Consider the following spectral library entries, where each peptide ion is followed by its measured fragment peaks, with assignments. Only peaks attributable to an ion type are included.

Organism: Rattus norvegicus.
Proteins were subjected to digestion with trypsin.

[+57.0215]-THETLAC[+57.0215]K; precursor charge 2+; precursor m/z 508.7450
110.072	100	immonium H
129.102	65	y1-18
130.086	49	y1-17
131.082	26	a1
133.043	64	immonium C(cam)
147.113	52	y1
232.075	11	AC[+57.0215] internal
239.114	26	HE-28 internal
267.109	24	HE internal
268.141	24	a2
278.125	10	b2-18
289.133	17	y2-18
290.117	11	y2-17
296.135	28	b2
307.143	75	y2
368.156	10	HET internal
378.180	30	y3
425.178	19	b3
429.711	19	y7^2+
526.226	29	b4
592.313	19	y5
621.298	17	b5-18
639.310	14	b5
703.345	12	y6-18
710.348	11	b6
721.354	29	y6
Certainty: 0.90

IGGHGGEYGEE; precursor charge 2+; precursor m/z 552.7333
102.055	73	immonium E
110.072	26	immonium H
130.050	46	y1-18
136.076	36	immonium Y
148.060	100	y1
159.076	14	GE-28 internal
167.093	10	GH-28 internal
187.071	21	GE internal
195.088	9	GH internal
221.092	7	YG internal
252.109	11	GGH internal
259.092	36	y2-18
309.130	10	GGHG internal
316.114	5	y3-18
337.198	17	a4
365.192	12	b4
422.214	7	b5
451.241	4	a6
479.237	8	b6
580.283	8	a7
590.266	5	b7-18
608.278	20	b7
743.345	7	a8
753.328	4	b8-18
771.339	5	b8
800.368	5	a9
828.364	14	b9
957.401	6	b10
Certainty: 0.99